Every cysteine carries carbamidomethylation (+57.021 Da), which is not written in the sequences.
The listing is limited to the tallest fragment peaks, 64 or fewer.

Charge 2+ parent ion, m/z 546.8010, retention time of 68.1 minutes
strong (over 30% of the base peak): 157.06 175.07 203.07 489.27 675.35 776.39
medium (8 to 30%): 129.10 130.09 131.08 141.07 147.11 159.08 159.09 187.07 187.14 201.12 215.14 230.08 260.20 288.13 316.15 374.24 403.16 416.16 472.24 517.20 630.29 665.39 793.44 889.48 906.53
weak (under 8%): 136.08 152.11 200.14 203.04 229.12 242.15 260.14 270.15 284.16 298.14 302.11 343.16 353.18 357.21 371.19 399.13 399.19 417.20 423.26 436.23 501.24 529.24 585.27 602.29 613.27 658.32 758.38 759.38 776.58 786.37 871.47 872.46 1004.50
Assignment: GELQELYLK
Match confidence: probable
PTMs: none
Elemental formula: C50H81N11O16
Precursor error: +1.1 ppm
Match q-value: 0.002
Source protein: Platelet glycoprotein Ib alpha chain (GP1BA, P07359)
Position in protein: 140-148
Stretches of unproven order: G1-E2, E5-L6
Ion assignments:
| m/z | ion |
|---|---|
| 129.10 | y1-H2O |
| 130.09 | y1-NH3 |
| 136.08 | immonium Y |
| 147.11 | y1 |
| 159.08 | a2 |
| 187.07 | b2 |
| 260.20 | y2 |
| 423.26 | y3 |
| 665.39 | y5 |
| 793.44 | y6 |
| 906.53 | y7 |

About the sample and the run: In terms of species, the sample is from Homo sapiens. The sample: material: L-PRF conditioned medium; extract: conditioned medium, 3 kDa ultrafiltration. Proteolytic enzyme: trypsin. For these measurements the instrument was LTQ Orbitrap Elite and fragmentation was done by HCD.